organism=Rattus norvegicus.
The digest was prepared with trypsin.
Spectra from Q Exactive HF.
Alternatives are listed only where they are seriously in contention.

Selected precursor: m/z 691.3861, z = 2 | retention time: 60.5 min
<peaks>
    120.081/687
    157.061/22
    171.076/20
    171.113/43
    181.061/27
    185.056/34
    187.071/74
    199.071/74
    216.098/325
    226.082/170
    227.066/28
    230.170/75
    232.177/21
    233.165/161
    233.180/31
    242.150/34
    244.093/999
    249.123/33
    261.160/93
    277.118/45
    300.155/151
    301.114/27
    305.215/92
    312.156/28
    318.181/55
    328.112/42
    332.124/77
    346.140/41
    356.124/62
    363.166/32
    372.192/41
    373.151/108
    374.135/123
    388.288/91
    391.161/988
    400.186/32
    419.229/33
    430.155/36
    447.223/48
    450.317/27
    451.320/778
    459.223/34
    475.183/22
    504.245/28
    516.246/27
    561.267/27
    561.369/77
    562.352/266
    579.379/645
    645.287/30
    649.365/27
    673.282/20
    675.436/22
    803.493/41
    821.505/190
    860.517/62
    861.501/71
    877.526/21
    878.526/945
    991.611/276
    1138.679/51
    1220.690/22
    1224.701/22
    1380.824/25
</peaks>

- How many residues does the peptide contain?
  9 residues.

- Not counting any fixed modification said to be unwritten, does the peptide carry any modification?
  Yes, as follows: a TMTpro tag on K9.

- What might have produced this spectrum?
  - NEFLGELQK[+304.2071] - 99%

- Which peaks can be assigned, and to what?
  451.320	y1 +K[+304.2071]
579.379	y2 +Q
821.505	y4 +EL
878.526	y5 +G
991.611	y6 +L
1138.679	y7 +F
244.093	b2 +NE
391.161	b3 +F
504.245	b4 +L
561.267	b5 +G
561.369	y2-H2O
562.352	y2-NH3
675.436	y3-NH3
803.493	y4-H2O
860.517	y5-H2O
861.501	y5-NH3
226.082	b2-H2O
227.066	b2-NH3
373.151	b3-H2O
374.135	b3-NH3
673.282	b6-NH3
216.098	a2
363.166	a3
171.113	LG internal
187.071	GE internal
233.165	FL-CO internal
242.150	LQ internal
249.123	EF-CO internal
261.160	FL internal
277.118	EF internal
300.155	LGE internal
318.181	FLG internal
447.223	EFLG internal
120.081	immonium F
305.215	tag ion

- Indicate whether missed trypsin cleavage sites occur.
  Missed cleavages: none.

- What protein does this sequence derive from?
  Septin-11 (Septin11, B3GNI6), residues 328 to 336; number of other genes with the same peptide: 1.

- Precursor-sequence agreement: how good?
  Theoretical m/z 691.3860; mass error +0.2 ppm.